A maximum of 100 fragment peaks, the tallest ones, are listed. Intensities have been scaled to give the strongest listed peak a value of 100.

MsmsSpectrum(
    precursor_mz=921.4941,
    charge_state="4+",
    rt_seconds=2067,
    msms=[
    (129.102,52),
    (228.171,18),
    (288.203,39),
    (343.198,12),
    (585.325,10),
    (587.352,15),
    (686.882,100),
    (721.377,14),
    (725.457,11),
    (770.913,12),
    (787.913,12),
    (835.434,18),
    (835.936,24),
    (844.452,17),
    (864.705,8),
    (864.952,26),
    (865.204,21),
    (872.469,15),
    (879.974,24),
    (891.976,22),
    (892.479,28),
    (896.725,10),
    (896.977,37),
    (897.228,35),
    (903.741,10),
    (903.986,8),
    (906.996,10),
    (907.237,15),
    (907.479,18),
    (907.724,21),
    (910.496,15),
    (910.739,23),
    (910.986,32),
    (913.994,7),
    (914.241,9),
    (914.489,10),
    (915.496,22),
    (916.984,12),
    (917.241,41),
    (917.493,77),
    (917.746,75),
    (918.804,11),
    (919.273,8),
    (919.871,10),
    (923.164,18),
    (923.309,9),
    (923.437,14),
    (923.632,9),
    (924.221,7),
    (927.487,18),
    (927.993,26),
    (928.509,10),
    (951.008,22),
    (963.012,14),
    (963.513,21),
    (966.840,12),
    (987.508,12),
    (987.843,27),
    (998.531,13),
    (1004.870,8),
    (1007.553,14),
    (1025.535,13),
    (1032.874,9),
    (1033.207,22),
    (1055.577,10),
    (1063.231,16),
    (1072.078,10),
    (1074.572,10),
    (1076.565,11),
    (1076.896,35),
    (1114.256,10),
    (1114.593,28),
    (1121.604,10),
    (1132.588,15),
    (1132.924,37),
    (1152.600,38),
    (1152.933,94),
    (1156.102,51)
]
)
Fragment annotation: 288.203 y2 +LR, 587.352 y5 +VAE, 686.882 y12++, 787.913 y14++ +SD, 844.452 y15++ +L, 879.974 y16++ +A, 915.496 y17++ +A, 951.008 y18++ +A, 1007.553 y19++ +L, 1072.078 y20++ +E, 1121.604 y21++ +V, 966.840 y26+++, 1076.565 y29+++ +ESL, 1114.256 y30+++ +L, 1152.600 y31+++ +D, 864.705 y31++++, 896.725 y32++++ +K, 228.171 b2 +VK, 343.198 b3 +D, 585.325 b5 +LE, 721.377 b12++, 770.913 b13++ +V, 835.434 b14++ +E, 891.976 b15++ +L, 927.487 b16++ +A, 963.012 b17++ +A, 998.531 b18++ +A, 1156.102 b21++ +LSD, 1032.874 b28+++, 1132.588 b31+++ +VAE, 835.936 y15-NH3++, 916.984 precursor-H2O++++, 917.241 precursor-NH3++++, 864.952 y31++++ isotope, 865.204 y31++++ 2nd isotope, 892.479 b15++ isotope, 896.977 y32++++ isotope, 897.228 y32++++ 2nd isotope, 917.493 precursor-NH3++++ isotope, 917.746 precursor-NH3++++ 2nd isotope, 927.993 b16++ isotope, 963.513 b17++ isotope, 1033.207 b28+++ isotope, 1076.896 y29+++ isotope, 1114.593 y30+++ isotope, 1132.924 b31+++ isotope, 1152.933 y31+++ isotope
Putative peptide: VKDLESLFHRSEVELAAALSDKRGLESDVAELR, confident, 99%
Elemental formula: C159H264N46O54 | Error: +4.0 ppm | Bonds covered: 17 of 32 | Protein match: Lamin-B2 (LMNB2, Q03252) | Position in protein: 149-181 | Observed mass: 3681.947 Da

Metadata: Source organism: Homo sapiens. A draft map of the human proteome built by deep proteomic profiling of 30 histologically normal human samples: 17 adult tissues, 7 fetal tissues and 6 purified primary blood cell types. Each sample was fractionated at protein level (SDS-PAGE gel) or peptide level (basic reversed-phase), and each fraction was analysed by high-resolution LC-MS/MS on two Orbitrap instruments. Sample conditions: clinical group: histologically normal; time: fetal; material: ovary; extract: basic reversed-phase peptide fractionation; method: basic reversed-phase fractionation, LTQ Orbitrap Velos; fraction: 14. Digestion enzyme: trypsin. Fragmented using HCD.